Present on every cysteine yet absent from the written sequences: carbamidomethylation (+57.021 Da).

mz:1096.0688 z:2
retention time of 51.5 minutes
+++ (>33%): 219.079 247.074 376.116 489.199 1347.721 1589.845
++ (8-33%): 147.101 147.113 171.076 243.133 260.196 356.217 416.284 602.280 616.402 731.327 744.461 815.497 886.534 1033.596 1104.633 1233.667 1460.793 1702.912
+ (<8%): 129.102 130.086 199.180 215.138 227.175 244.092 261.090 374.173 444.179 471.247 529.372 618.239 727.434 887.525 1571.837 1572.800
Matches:
- DMELIELNEAFAAQSLGVIK: confident, 99%
Modifications: none
Molecular formula: C97H159N23O32S
Calculated mass: 2190.1242 Da
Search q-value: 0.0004
Neutral mass: 2190.123 Da
Labelled peaks: 147.113 y1; 260.196 y2; 416.284 y4; 529.372 y5; 616.402 y6; 744.461 y7; 815.497 y8; 886.534 y9; 1033.596 y10; 1104.633 y11; 1233.667 y12; 1347.721 y13; 1460.793 y14; 1589.845 y15; 1702.912 y16; 247.074 b2; 376.116 b3; 489.199 b4; 602.280 b5; 731.327 b6; 129.102 y1-H2O; 130.086 y1-NH3; 727.434 y7-NH3; 1571.837 y15-H2O; 1572.800 y15-NH3; 219.079 a2; 199.180 internal LI-CO; 215.138 internal EL-CO; 227.175 internal LI; 243.133 internal EL; 244.092 internal NE; 261.090 internal ME; 356.217 internal ELI; 374.173 internal MEL

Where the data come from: enzyme=trypsin. The instrument in this experiment was Q Exactive HF; ions were fragmented by HCD.